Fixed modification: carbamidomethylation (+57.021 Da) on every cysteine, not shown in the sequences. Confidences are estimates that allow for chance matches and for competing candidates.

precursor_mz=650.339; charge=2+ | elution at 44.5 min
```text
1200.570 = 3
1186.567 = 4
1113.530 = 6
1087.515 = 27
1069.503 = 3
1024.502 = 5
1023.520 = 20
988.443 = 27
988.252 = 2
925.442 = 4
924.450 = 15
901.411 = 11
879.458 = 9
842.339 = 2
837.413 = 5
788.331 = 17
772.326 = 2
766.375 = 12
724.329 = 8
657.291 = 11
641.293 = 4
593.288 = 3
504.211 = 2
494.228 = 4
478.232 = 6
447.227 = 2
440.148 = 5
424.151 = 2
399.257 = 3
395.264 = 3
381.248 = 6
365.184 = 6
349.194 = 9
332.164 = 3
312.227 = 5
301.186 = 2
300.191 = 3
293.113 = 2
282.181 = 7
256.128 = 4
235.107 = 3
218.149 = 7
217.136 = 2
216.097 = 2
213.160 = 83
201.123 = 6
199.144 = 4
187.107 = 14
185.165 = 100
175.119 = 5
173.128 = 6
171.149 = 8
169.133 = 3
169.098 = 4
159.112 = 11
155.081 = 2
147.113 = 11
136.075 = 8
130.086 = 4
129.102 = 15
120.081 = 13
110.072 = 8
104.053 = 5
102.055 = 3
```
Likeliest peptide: IVVSLM(ox)YEMAK
Probability: 0.65
Competing matches: IVVSLMYEM(ox)AK (confidence 0.30)
The fragments leave the site open.
From protein: Acetyl-CoA acetyltransferase (HMP0721_1667, E6MHW2)
Position in protein: 363-373
Organism: Pseudoramibacter alactolyticus
Measured neutral mass: 1298.663 Da
Fragment ions, taking the likeliest candidate:
mz,ion
185.165,a2
213.160,b2
988.443,y8
1087.515,y9
1023.520,y9-CH4SO
788.331,y6
924.450,y8-CH4SO
129.102,y1-H2O
187.107,int VS
901.411,y7
159.112,int VS-CO
147.113,y1
349.194,y3
136.075,Y immonium
724.329,y6-CH4SO
171.149,int VV-CO
282.181,int VSL-H2O
218.149,y2
381.248,b4-H2O
478.232,y4
201.123,y2-NH3
312.227,b3
440.148,int M(ox)YE
104.053,M immonium
837.413,y7-CH4SO
199.144,int VV
130.086,y1-NH3
1186.567,y10
641.293,y5
169.098,int VS-H2O
102.055,E immonium
332.164,y3-NH3
300.191,int VSL
399.257,b4
1069.503,y9-H2O
447.227,int VSLM(ox)
424.151,int YEM
293.113,int YE

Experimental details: The study covers Anaerostipes caccae and Pseudoramibacter alactolyticus. Recorded for this sample: material: cells; time: mid-exponential phase. The proteins had been digested by trypsin. Data were collected with HCD fragmentation on Q Exactive.